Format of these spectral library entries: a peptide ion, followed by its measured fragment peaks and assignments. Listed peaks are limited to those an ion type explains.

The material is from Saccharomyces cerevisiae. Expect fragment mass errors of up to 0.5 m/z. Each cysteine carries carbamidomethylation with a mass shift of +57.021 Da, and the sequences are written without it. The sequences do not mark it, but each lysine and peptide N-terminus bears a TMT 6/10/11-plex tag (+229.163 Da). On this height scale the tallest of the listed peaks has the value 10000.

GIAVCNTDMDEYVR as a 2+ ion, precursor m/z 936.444
[287.3,822] (b1)
[372.2,1072] (a2)
[400.3,2661] (b2)
[437.2,1891] (y3)
[471.3,4392] (b3)
[548.3,1046] (y4-H2O)
[566.2,8760] (y4)
[570.3,3628] (b4)
[681.3,716] (y5)
[730.4,1758] (b5)
[793.4,1023] (y13^2)
[812.4,9375] (y6)
[816.5,712] (a6)
[844.6,1621] (b6)
[927.7,4504] (prec-H2O^2)
[945.4,1635] (b7)
[1028.5,976] (y8)
[1060.6,10000] (b8)
[1142.6,1337] (y9)
[1191.5,998] (b9)
[1285.4,895] (y10-NH3)
[1302.6,5249] (y10)
[1306.5,8823] (b10)
[1307.5,1100] (b10 isotope)
[1401.5,2411] (y11)
[1435.6,1860] (b11)
[1472.5,3528] (y12)
[1598.8,812] (b12)
[1697.8,1799] (b13)
Match confidence: 99%

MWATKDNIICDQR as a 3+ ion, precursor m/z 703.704
[286.2,260] (y2-NH3)
[303.3,2311] (y2)
[361.3,232] (b1)
[539.0,254] (b5^2)
[547.6,322] (b2)
[596.5,2269] (b6^2)
[653.6,805] (b7^2)
[673.3,309] (y5-H2O)
[710.1,634] (b8^2)
[766.7,886] (b9^2)
[782.1,222] (y11^2)
[846.8,227] (b10^2)
[875.2,607] (y12^2)
[904.2,10000] (b11^2)
[918.5,737] (y7)
[919.6,192] (y7 isotope)
[968.5,555] (b12^2)
Match confidence: 99%

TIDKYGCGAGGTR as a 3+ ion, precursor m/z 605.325
[461.1,343] (y5)
[559.2,4823] (b3)
[568.9,892] (b6^2)
[599.3,3129] (prec-H2O^3)
[628.4,10000] (y10^2)
[648.9,621] (b7^2)
[685.9,837] (y11^2)
[713.1,1369] (b9^2)
[735.4,388] (y8)
[770.1,1061] (b11^2)
[811.4,1037] (b12-H2O^2)
[820.9,2192] (b12^2)
Match confidence: 99%

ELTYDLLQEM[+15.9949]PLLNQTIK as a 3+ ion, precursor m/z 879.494
[376.2,6602] (y1)
[489.3,3665] (y2)
[539.4,1918] (b7^2)
[578.4,5286] (y8^2)
[590.4,5223] (y3)
[651.9,2763] (y9^2)
[668.0,5875] (b9^2)
[716.4,1334] (y10^2)
[718.5,2691] (y4)
[732.6,1325] (b10-H2O^2)
[741.5,7901] (b10^2)
[790.0,2098] (b11^2)
[837.3,2125] (y12^2 or b12-H2O^2)
[846.4,7507] (b12^2)
[851.4,3188] (b5)
[945.7,3329] (y6)
[960.0,1486] (b14^2)
[1065.7,4221] (b16-H2O^2)
[1074.7,6276] (b16^2)
[1077.6,8160] (b7)
[1078.7,2378] (b7 isotope)
[1122.2,10000] (b17-H2O^2)
[1138.7,1522] (y8-NH3)
[1155.7,7834] (y8)
[1156.9,1849] (y8 isotope)
[1205.6,2884] (b8)
[1302.7,1262] (y9)
[1334.6,2001] (b9)
[1481.7,6536] (b10)
[1482.7,2799] (b10 isotope)
Match confidence: 99%